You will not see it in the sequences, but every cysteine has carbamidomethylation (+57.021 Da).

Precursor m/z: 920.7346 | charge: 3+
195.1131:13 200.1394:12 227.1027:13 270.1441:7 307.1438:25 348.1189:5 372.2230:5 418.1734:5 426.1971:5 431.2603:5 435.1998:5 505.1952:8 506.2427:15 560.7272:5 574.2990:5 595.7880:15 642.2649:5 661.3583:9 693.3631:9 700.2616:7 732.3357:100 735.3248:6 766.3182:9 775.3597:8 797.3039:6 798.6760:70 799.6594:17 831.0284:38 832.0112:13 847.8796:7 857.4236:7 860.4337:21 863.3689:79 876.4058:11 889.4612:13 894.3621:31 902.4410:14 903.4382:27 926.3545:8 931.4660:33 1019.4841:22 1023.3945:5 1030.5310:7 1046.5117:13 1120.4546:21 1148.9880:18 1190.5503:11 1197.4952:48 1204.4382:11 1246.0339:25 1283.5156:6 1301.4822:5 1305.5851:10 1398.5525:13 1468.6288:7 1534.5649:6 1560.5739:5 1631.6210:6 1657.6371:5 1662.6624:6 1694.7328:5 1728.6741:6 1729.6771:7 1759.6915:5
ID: TAPPPPGQCCPEYDCVAKPEAQCK (very high, 99%)
Formula: C115H178N32O39S4; Calculated mass: 2759.1812 Da; Precursor mass error: +0.3 ppm; Backbone bonds with an ion: 15 of 23; Neutral mass: 2759.182 Da; Residues the ladder does not order: T1-A2, P6-C10, P11-E12, P19-E20, C23-K24
Peaks accounted for: 270.1441 is b3 | 307.1438 is y2 | 418.1734 is y3-NH3 | 426.1971 is internal PEAQ | 435.1998 is y3 | 505.1952 is internal PEYD | 506.2427 is y4 | 574.2990 is internal PPPPGQ | 595.7880 is y10^2 | 732.3357 is y6 | 847.8796 is y14^2 | 860.4337 is y7 | 863.3689 is y22^3 | 931.4660 is y8 | 1030.5310 is y9 | 1148.9880 is y19^2 | 1190.5503 is y10 | 1197.4952 is y20^2 | 1246.0339 is y21^2 | 1305.5851 is y11 | 1468.6288 is y12 | 1694.7328 is y14

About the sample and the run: Species of origin: Bombyx mori. Sample details: material: whole animal; time: pupa, day 3 post-pupation; stage: pupa. Digestion: trypsin. Measured on Orbitrap Exploris 480 (HCD).